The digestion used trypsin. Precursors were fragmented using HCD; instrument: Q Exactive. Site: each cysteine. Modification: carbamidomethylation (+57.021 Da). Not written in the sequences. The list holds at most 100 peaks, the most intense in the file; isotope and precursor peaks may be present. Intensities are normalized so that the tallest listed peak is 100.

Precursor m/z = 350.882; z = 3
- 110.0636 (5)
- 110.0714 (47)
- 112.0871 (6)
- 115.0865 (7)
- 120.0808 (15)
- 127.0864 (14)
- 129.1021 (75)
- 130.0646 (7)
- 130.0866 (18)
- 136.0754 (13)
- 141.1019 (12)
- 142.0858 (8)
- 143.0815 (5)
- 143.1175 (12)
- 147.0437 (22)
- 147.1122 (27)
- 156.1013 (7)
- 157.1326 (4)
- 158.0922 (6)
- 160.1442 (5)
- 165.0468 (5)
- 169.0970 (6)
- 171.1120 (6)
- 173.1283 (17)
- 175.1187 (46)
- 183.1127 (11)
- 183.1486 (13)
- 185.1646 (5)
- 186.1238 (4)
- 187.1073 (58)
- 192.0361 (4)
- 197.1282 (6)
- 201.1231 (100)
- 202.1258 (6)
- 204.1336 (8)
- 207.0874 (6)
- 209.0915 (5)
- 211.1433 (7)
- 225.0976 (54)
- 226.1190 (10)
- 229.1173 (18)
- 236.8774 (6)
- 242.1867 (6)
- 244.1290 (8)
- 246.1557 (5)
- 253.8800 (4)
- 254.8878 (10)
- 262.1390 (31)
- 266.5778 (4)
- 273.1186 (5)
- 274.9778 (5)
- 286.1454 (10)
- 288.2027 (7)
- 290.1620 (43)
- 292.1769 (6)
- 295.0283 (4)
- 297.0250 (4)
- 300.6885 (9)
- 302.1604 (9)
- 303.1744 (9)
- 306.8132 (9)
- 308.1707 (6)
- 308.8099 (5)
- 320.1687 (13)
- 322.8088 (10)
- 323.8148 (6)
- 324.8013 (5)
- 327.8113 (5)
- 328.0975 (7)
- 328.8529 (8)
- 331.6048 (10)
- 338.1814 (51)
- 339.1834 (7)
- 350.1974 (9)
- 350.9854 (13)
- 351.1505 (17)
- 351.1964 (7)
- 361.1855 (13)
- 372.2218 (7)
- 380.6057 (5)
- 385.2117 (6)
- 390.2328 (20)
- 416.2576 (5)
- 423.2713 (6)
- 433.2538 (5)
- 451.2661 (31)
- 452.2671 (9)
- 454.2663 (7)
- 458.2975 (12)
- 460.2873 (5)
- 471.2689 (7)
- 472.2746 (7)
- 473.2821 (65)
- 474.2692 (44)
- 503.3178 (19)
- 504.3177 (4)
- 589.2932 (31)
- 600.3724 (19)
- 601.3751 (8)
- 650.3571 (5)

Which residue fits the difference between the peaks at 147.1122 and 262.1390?
Delta = 115.0268; match: aspartate (D) (residue mass 115.0269).

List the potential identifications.
HSLLPLKDK
ID confidence: 99%

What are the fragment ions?
ion	m/z
y1-H2O	129.10
y3-NH3 2+	187.11
b2	225.10
b3	338.18
H immonium	110.07
b4	451.27
y2	262.14
y1	147.11
y3	390.23
y5	600.37
y4	503.32
y1-NH3	130.09
b3-H2O	320.17
b4 isotope	452.27
y5 2+	300.69
y2-H2O	244.13
y5 isotope	601.38
y3-H2O	372.22
b3 isotope	339.18
int(PLKD)	454.27
a4	423.27
b2-H2O	207.09
y5-NH3 2+	292.18
b4-H2O	433.25
y4 isotope	504.32

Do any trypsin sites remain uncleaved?
1; cleavage was missed after K7.

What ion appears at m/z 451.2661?
m/z 451.2661 is identified as b4, representing the first 4 residues (HSLL), charge 1+.

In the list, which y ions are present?
y1, y2, y3, y4 and y5.